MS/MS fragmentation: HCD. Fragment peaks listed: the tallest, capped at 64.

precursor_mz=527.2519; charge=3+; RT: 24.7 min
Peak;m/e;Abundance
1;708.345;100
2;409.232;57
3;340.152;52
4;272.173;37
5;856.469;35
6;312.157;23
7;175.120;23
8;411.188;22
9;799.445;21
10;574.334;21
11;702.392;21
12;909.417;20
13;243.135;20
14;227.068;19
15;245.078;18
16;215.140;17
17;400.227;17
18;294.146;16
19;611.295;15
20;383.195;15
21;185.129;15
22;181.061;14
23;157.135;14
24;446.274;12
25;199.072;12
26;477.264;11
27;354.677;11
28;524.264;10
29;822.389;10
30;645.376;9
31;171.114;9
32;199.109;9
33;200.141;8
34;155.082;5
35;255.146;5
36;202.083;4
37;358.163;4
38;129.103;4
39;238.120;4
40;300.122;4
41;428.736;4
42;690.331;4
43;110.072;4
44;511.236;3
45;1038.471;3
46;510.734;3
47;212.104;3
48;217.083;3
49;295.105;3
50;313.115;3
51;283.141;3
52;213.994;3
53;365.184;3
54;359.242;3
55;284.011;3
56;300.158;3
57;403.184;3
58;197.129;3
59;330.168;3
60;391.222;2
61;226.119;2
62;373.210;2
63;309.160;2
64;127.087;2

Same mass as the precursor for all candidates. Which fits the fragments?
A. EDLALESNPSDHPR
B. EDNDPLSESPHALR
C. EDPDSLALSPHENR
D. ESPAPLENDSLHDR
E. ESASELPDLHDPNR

A
b and y ions matched in the spectrum: 12 for A, 3 for B, 2 for C, 2 for D and 2 for E.

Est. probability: 0.99
Assigned peaks: y6 (708.345) | y3 (409.232) | b3-H2O (340.152) | y2 (272.173) | y1 (175.120) | b4-H2O (411.188) | y8 (909.417) | internal-LE (243.135) | b2-H2O (227.068) | b2 (245.078) | internal-LE-CO (215.140) | y5 (611.295) | internal-LA (185.129) | internal-LA-CO (157.135) | y6++ (354.677) | y4 (524.264) | y7 (822.389) | y2-NH3 (255.146) | internal-SN (202.083) | b3 (358.163) | internal-PSD (300.122) | y6-H2O (690.331) | imm H (110.072) | y9-H2O++ M+1 (511.236) | y9 (1038.471) | y9-H2O++ (510.734) | internal-NP (212.104) | a2 (217.083) | internal-DLA (300.158) | y7-NH3++ (403.184) | a3 (330.168) | y3-H2O (391.222)